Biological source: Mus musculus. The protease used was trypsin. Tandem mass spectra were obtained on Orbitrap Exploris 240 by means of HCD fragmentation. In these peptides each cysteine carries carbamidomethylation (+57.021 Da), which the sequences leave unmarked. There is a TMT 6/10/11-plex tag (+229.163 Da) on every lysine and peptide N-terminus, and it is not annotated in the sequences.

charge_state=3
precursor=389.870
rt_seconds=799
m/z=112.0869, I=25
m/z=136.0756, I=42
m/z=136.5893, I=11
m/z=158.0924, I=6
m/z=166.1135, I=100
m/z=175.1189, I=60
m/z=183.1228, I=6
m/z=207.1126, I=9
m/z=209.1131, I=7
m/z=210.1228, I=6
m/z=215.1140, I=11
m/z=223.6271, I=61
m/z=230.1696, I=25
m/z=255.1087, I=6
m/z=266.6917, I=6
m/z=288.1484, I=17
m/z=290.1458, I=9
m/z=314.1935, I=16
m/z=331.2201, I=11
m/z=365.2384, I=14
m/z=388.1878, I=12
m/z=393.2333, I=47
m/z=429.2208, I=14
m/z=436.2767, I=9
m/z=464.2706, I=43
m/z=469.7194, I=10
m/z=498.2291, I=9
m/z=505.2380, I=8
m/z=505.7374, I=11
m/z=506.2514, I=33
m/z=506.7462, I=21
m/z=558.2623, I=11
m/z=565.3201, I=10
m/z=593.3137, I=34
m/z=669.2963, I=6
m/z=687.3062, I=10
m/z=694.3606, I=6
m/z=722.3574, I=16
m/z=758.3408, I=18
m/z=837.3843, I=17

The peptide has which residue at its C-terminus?
It is arginine (R).

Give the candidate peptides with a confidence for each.
1) YAEEDRR [near certain, 99%]

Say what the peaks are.
175.1189 y1, 331.2201 y2, 166.1135 y2++, 223.6271 y3++, 288.1484 y4++, 388.1878 y6++, 393.2333 b1, 464.2706 b2, 593.3137 b3, 722.3574 b4, 837.3843 b5, 158.0924 y1-NH3, 314.1935 y2-NH3, 429.2208 y3-NH3, 215.1140 y3-NH3++, 558.2623 y4-NH3, 687.3062 y5-NH3, 758.3408 y6-NH3, 365.2384 a1, 436.2767 a2, 565.3201 a3, 694.3606 a4, 112.0869 immonium R-NH3, 136.0756 immonium Y, 230.1696 intact tag

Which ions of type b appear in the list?
b1, b2, b3, b4 and b5.